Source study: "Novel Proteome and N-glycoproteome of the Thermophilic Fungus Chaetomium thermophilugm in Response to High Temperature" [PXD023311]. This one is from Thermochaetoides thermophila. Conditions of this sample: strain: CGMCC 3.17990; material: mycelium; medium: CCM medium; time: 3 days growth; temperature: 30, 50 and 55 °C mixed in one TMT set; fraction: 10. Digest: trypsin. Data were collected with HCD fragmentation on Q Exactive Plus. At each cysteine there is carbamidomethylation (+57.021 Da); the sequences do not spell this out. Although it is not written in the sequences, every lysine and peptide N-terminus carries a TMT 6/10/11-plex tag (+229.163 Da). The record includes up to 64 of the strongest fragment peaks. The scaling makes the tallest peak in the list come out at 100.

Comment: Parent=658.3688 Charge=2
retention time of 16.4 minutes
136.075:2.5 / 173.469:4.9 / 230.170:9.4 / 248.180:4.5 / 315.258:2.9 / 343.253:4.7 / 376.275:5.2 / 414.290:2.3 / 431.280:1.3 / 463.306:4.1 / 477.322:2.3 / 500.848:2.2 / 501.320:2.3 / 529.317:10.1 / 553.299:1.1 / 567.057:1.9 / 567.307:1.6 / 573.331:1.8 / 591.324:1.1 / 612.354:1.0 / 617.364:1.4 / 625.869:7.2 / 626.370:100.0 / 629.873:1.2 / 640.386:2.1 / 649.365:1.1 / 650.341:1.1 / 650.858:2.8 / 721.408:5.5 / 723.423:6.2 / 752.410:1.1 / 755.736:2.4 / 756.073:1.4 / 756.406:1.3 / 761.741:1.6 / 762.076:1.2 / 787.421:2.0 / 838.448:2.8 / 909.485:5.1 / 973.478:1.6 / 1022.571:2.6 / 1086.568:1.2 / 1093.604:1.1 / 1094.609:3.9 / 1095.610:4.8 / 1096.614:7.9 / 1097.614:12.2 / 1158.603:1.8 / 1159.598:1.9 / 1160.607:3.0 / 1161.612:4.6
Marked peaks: 376.275 = y(1) +K | 477.322 = y(2) +T | 640.386 = y(3) +Y | 787.421 = y(4) +M(+15.99) | 973.478 = y(6) +AD | 343.253 = b(1) +L | 414.290 = b(2) +A | 529.317 = b(3) +D | 723.423 = y(4)-CH4SO | 838.448 = y(5)-CH4SO | 909.485 = y(6)-CH4SO | 612.354 = b(4)-CH4SO | 315.258 = a(1) | 501.320 = a(3) | 626.370 = precursor-CH4SO++ | 649.365 = precursor-H2O++ | 136.075 = immonium Y | 230.170 = tag ion
Best hit: LADM(+15.99)YTK - confident
Modifications: oxidation on M4 | Calculated mass: 1314.7259 Da | Precursor mass error: -2.2 ppm | Explained intensity: 63% | Protein's organism: Chaetomium thermophilum